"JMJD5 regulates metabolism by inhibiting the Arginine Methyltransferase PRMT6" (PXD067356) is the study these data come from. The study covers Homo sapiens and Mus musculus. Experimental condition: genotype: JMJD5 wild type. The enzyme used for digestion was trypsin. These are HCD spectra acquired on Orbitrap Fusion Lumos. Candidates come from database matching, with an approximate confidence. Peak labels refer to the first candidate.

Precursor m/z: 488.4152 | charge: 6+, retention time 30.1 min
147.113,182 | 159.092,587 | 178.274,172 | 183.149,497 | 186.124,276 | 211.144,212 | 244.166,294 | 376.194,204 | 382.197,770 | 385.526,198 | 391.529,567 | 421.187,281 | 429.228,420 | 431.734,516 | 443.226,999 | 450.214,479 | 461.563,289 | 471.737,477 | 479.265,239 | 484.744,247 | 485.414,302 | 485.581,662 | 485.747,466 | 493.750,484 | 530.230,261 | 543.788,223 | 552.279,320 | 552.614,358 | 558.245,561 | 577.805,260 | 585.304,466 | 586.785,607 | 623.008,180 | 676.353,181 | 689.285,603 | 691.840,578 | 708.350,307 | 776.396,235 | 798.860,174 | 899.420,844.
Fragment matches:
| m/z | ion |
|---|---|
| 443.23 | b(8)++ |
| 899.42 | y(7) |
| 485.58 | prec-NH3^6 |
| 586.79 | b(10)++ |
| 689.29 | y(5) |
| 159.09 | imm W |
| 691.84 | y(11)++ |
| 391.53 | b(10)+++ |
| 558.25 | y(4) |
| 183.15 | int(PI-CO) |
| 493.75 | b(9)++ |
| 450.21 | y(7)++ |
| 485.75 | prec-NH3^6 13C |
| 552.61 | y(14)+++ 13C |
| 552.28 | y(14)+++ |
| 708.35 | b(13)++ |
| 485.41 | prec-H2O^6 |
| 461.56 | y(11)+++ |
| 421.19 | y(3) |
| 186.12 | int(GK) |
| 530.23 | y(8)++ |
| 484.74 | b(9)-H2O++ |
| 211.14 | int(PI) |
| 147.11 | y(1) |
| 676.35 | b(18)+++ |
| 623.01 | b(17)+++ |
Likeliest peptide: SSFRRGGHTWVSGKPILC(cam)PIMHC(cam)NK
Estimated confidence: high, 99%
PTMs: carbamidomethylation on C18 and carbamidomethylation on C23
Precursor error: +0.1 ppm
Bond coverage: 12 of 24
Protein match: E3 SUMO-protein ligase ZNF451 (ZNF451, Q9Y4E5)
Position in protein: 154-178